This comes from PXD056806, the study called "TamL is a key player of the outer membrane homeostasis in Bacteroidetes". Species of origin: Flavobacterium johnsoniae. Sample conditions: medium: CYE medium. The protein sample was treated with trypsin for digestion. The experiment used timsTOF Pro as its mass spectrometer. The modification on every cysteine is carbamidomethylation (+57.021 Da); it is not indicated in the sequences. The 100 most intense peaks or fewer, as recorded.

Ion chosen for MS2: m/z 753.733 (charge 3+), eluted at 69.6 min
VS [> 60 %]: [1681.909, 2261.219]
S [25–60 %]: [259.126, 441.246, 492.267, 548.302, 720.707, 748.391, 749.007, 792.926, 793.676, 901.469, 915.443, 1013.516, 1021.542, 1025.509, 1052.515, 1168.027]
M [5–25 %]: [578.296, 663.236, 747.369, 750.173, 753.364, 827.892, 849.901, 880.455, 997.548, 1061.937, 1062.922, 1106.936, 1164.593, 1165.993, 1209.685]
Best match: LVNNHPGLHLIGDFSNAIEAK - 90%
Mods: none | Intensity explained: 30% | Bond coverage: 5 of 20 | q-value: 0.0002 | Protein: DNA-binding response regulator (BKM63_14850, A0A1J7BT61) | Residues: 21-41 | Organism: Flavobacterium johnsoniae | Observed mass: 2258.177 Da | Order taken from the database: L1-N4, G7-L10, I11-E19, A20-K21
Ions assigned: 441.246 [b4]; 548.302 [b10^2+]; 578.296 [b5]; 792.926 [y15^2+]; 901.469 [y17-NH3^2+]; 1021.542 [b19^2+]; 1164.593 [y11]; 1681.909 [y16]